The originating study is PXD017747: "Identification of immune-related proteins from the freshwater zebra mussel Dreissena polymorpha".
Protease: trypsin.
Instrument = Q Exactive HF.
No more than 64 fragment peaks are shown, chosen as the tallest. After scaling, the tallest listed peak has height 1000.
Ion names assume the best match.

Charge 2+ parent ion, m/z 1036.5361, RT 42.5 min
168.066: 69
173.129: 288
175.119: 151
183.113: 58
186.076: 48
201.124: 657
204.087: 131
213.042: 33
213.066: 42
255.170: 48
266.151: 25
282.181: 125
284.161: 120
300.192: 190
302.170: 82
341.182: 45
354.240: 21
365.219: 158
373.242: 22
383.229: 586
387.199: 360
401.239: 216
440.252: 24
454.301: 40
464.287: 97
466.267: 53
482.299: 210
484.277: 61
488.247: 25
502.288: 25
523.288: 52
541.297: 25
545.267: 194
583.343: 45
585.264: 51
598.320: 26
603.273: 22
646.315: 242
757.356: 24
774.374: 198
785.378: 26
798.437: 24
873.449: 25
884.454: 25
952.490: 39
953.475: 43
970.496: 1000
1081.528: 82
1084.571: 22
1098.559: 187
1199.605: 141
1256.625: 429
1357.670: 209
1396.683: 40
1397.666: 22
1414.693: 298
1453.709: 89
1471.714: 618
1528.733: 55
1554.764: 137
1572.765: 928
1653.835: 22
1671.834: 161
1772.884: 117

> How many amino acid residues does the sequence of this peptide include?
It has 21 residues.

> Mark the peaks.
y1 +R 175.119, y3 +PD 387.199, y4 +T 488.247, y5 +G 545.267, y6 +T 646.315, y7 +Q 774.374, y8 +V 873.449, y9 +P 970.496, y10 +Q 1098.559, y12 +GT 1256.625, y13 +T 1357.670, y14 +G 1414.693, y15 +G 1471.714, y16 +T 1572.765, y17 +V 1671.834, y18 +T 1772.884, b2 +TV 201.124, b3 +V 300.192, b4 +T 401.239, y9-H2O 952.490, y9-NH3 953.475, y10-NH3 1081.528, y14-H2O 1396.683, y14-NH3 1397.666, y15-H2O 1453.709, y16-H2O 1554.764, b2-H2O 183.113, b3-H2O 282.181, b4-H2O 383.229, b5-H2O 482.299, b6-H2O 583.343, b9-H2O 798.437, b12-H2O 1084.571, a2 173.129, a4 373.242, int. TVT-H2O 284.161, int. TVT 302.170

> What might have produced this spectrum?
TVVTVTGGTGTQPVQTGTPDR
Confidence: very high
Lower-ranked matches: -

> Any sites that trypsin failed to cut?
There are none.

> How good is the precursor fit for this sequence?
Theoretical m/z = 1036.5346, thus error = +1.5 ppm.